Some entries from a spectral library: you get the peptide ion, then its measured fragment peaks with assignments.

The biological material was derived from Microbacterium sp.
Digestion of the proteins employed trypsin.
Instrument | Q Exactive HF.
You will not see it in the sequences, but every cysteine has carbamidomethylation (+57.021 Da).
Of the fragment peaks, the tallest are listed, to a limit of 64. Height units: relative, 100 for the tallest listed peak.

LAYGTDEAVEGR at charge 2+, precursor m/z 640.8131
99.42 ... 3.6
130.09 ... 11.9
136.08 ... 100.0 <immonium Y>
157.13 ... 36.5 <a2>
173.13 ... 4.6
175.11 ... 6.1
185.09 ... 21.2
185.13 ... 34.6 <b2>
203.10 ... 7.3
207.11 ... 8.1
212.68 ... 7.0
221.09 ... 6.6 <int(YG)>
232.14 ... 15.6 <y2>
284.16 ... 12.7
303.17 ... 4.1
322.14 ... 4.0 <int(YGT)>
361.18 ... 16.3 <y3>
460.25 ... 13.9 <y4>
531.29 ... 25.0 <y5>
539.74 ... 4.1 <y10-18^2+>
576.92 ... 4.0
660.33 ... 19.2 <y6>
775.35 ... 26.0 <y7>
876.41 ... 16.1 <y8>
878.42 ... 6.5
915.44 ... 13.7
933.43 ... 79.5 <y9>
978.47 ... 4.9
979.48 ... 17.6
1014.55 ... 4.7
1078.51 ... 7.3
1096.49 ... 55.2 <y10>
1167.53 ... 6.7 <y11>
ID confidence: high

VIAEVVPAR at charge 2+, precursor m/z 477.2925
72.08 ... 13.1 <immonium V>
86.10 ... 68.1 <immonium L/I>
185.17 ... 73.0 <a2>
201.09 ... 8.9 <int(AE)>
213.16 ... 28.2 <b2>
213.25 ... 9.3
343.21 ... 10.6 <y3>
442.28 ... 9.6 <y4>
541.34 ... 14.8 <y5>
741.42 ... 100.0 <y7>
ID confidence: very high

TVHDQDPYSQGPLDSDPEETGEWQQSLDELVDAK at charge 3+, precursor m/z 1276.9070
302.61 ... 24.2
333.18 ... 88.1 <y3>
383.19 ... 26.5 <int(GPLD)>
432.24 ... 55.9 <y4>
496.18 ... 23.7
545.33 ... 44.8 <y5>
674.37 ... 20.1 <y6>
696.29 ... 100.0 <b6>
789.40 ... 68.2 <y7>
902.48 ... 18.3 <y8>
956.41 ... 25.9 <b8>
957.40 ... 24.2
989.51 ... 66.5 <y9>
990.50 ... 21.8
1043.44 ... 26.6 <b9>
1100.54 ... 20.8 <y10-17>
1117.57 ... 25.8 <y10>
1118.59 ... 16.6
1153.48 ... 17.8 <b10-18>
1154.49 ... 18.7 <b10-17>
1171.49 ... 62.7 <b10>
1228.55 ... 61.6
1245.62 ... 22.3 <y11>
1431.72 ... 19.9 <y12>
1432.70 ... 65.9
1553.67 ... 19.6 <b14>
1617.76 ... 50.0 <y14>
1719.80 ... 21.8
1755.73 ... 78.3 <b16>
2074.94 ... 20.6
ID confidence: very high